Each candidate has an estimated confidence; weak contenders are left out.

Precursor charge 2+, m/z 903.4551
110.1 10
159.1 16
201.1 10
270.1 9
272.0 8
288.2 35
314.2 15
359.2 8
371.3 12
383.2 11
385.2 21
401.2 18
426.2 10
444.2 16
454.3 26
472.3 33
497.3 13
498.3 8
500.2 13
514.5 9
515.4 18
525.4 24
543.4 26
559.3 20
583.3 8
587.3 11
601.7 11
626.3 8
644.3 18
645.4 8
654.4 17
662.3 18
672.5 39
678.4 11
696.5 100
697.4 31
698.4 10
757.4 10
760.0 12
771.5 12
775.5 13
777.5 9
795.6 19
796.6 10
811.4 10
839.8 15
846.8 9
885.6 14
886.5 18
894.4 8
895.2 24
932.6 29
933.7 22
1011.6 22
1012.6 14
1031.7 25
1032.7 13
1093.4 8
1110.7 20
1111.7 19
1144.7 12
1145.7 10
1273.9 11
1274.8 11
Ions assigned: 371.3 is y_3 +SHK; 500.2 is y_4 +E; 696.5 is y_6 +PV; 795.6 is y_7 +V; 932.6 is y_8 +H; 1031.7 is y_9 +V; 1144.7 is y_10 +I; 760.0 is y_14^2+; 288.2 is b_3 +DAT; 662.3 is b_7; 775.5 is b_8 +I; 1011.6 is b_10 +VH; 1110.7 is b_11 +V; 678.4 is y_6-H2O; 777.5 is y_7-H2O; 444.2 is b_5-H2O; 644.3 is b_7-H2O; 757.4 is b_8-H2O; 894.4 is p-H2O^2+; 110.1 is Imm-H; 645.4 is b_7-H2O iso1; 697.4 is y_6 iso1; 796.6 is y_7 iso1; 1012.6 is b_10 iso1; 1032.7 is y_9 iso1; 1145.7 is y_10 iso1
Proposed peptide: DATSSAEIVHVPVESHK
Estimated confidence: 0.99
Alternative assignments: none
Chemical formula: C77H124N22O28; Matched intensity: 46%; Backbone bonds with an ion: 8 of 16; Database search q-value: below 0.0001; From protein: Immune mapped protein 2 N-terminal domain-containing protein (TGME49_255420, A0A125YPB5); Location: 11-27; Organism: Toxoplasma gondii; Stretches of unproven order: D1-T3, S4-E7, P12-V13, S15-K17

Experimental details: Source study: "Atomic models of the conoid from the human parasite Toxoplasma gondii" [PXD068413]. Organism(s): Toxoplasma gondii. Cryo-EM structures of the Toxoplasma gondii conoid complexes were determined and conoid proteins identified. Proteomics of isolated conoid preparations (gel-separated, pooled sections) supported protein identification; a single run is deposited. enzyme=trypsin. The spectra were recorded on Orbitrap Eclipse. Fragments were measured at unit resolution, so match them within 0.5 m/z.